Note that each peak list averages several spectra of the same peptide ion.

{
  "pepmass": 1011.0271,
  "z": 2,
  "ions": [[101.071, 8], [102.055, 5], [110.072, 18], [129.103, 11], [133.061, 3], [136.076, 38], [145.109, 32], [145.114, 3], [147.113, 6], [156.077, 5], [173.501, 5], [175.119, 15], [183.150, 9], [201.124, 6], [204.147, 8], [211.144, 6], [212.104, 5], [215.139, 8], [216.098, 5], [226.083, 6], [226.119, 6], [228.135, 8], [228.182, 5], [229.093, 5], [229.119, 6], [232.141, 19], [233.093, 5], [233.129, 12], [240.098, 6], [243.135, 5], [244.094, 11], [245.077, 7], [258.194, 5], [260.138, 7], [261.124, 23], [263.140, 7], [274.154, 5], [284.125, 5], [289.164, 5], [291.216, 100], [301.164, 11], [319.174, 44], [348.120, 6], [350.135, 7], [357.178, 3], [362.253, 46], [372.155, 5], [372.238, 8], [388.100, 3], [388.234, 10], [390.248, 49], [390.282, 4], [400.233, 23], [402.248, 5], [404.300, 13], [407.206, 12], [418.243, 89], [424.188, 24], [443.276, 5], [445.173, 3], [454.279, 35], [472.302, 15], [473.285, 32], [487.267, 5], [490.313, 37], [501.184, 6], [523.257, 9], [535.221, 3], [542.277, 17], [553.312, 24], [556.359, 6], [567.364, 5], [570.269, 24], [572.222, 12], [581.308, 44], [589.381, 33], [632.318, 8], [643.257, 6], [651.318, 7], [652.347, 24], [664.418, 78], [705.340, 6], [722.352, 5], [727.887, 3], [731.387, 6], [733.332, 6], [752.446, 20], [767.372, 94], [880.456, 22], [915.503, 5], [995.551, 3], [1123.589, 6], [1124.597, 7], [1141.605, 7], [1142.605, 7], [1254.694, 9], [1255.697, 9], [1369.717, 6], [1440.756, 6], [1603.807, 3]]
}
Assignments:
m/z 291.216: y1
m/z 362.253: y2
m/z 490.313: y3
m/z 589.381: y4
m/z 752.446: y5
m/z 915.503: y6
m/z 1141.605: y8
m/z 1254.694: y9
m/z 1369.717: y10
m/z 1440.756: y11
m/z 1603.807: y12
m/z 232.141: b1
m/z 319.174: b2
m/z 418.243: b3
m/z 581.308: b4
m/z 652.347: b5
m/z 767.372: b6
m/z 880.456: b7
m/z 472.302: y3-H2O
m/z 473.285: y3-NH3
m/z 1123.589: y8-H2O
m/z 301.164: b2-H2O
m/z 400.233: b3-H2O
m/z 204.147: a1
m/z 390.248: a3
m/z 553.312: a4
m/z 201.124: int. DL-CO
m/z 215.139: int. LE-CO
m/z 228.135: int. VQ
m/z 229.119: int. DL
m/z 233.129: int. PY-CO
m/z 243.135: int. LE
m/z 261.124: int. PY
m/z 263.140: int. VY
m/z 350.135: int. YAD
m/z 424.188: int. PYY
m/z 523.257: int. PYYV
m/z 651.318: int. PYYVQ
m/z 722.352: int. PYYVQA
m/z 101.071: Imm-Q
m/z 102.055: Imm-E
m/z 136.076: Imm-Y
m/z 145.109: cleaved tag
m/z 1124.597: y8-H2O+i
m/z 1142.605: y8+i
m/z 1255.697: y9+i
Call: (itraq4)-SSVYADLEPYYVQAK(itraq4) (very strong)
PTMs: an iTRAQ 4-plex tag on the N-terminus and an iTRAQ 4-plex tag on K15
Share of listed intensity explained: 68%
Order not fixed by the main ion series: E8-P9

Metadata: organism=Plasmodium falciparum. Fragmentation | HCD.